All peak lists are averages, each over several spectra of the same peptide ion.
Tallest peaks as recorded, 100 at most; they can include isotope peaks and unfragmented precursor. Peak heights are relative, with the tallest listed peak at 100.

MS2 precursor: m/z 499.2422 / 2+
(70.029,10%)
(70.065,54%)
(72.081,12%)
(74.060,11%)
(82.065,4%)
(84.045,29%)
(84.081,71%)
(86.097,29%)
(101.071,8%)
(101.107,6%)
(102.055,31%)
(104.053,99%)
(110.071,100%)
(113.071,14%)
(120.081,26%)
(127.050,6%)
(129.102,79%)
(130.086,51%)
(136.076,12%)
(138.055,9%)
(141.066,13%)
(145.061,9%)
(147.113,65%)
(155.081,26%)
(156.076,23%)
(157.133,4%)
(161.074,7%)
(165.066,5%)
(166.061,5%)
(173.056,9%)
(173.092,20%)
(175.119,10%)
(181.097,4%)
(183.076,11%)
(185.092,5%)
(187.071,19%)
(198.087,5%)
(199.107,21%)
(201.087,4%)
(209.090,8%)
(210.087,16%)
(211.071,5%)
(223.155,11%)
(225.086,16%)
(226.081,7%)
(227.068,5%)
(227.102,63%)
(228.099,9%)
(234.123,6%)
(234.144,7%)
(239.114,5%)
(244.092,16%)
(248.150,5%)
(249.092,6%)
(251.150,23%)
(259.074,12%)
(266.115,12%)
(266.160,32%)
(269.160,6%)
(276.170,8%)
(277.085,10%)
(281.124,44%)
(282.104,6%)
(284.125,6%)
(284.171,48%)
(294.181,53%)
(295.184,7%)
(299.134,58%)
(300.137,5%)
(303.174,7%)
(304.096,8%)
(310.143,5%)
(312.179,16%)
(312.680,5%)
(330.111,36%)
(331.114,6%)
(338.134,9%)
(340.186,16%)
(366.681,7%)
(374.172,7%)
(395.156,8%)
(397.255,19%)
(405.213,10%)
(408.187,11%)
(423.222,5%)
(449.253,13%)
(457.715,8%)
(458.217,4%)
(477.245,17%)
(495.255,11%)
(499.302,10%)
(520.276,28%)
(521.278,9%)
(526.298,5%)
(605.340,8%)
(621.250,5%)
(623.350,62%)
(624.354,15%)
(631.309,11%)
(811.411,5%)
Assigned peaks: 147.113 [y1+], 284.171 [y2+], 397.255 [y3+], 526.298 [y4+], 623.350 [y5+], 312.179 [y5++], 811.411 [y7+], 187.071 [b2+], 244.092 [b3+], 129.102 [y1-H2O+], 130.086 [y1-NH3+], 266.160 [y2-H2O+], 605.340 [y5-H2O+], 303.174 [y5-H2O++], 226.081 [b3-H2O+], 227.068 [b3-NH3+], 304.096 [internal N(+0.98)GM], 340.186 [internal PEL], 477.245 [internal PELH], 70.065 [P immonium], 84.045 [E-H2O immonium], 84.081 [K-NH3 immonium], 86.097 [L/I immonium], 101.107 [K immonium], 102.055 [E immonium], 104.053 [M immonium], 110.071 [H immonium], 312.680 [y5++ M+1], 624.354 [y5+ M+1]
Best candidate: AN(+0.98)GMPELHK, very high
Modified residues: deamidation on N2; Elemental formula: C42H68N12O14S; Bonds covered: 7 of 8; From protein: Phosphogluconate dehydratase (edd, P0ADF6); Location: 481-489; Species: Escherichia coli

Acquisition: Derived from Escherichia coli. Frag. method: HCD.